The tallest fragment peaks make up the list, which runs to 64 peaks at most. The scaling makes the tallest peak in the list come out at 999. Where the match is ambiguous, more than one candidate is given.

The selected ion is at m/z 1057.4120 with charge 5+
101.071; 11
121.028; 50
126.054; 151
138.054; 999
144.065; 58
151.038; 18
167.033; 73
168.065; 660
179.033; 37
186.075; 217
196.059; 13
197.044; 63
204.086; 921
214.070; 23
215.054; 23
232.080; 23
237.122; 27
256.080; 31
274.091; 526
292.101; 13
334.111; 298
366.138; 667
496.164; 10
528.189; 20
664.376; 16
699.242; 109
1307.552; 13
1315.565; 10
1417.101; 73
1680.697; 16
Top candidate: no peptide assigned

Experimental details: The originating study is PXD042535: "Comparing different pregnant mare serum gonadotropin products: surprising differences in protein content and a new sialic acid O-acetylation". The sample was prepared from Equus caballus. The study compares the protein composition and the site-specific N-glycosylation of four commercial pregnant mare serum gonadotropin (equine chorionic gonadotropin) products by proteomics. Each product is one run, analysed for protein identification and glycopeptides. The sample: material: pregnant mare serum gonadotropin product; product: company B. Enzyme: trypsin. The mass spectrometer was Q Exactive.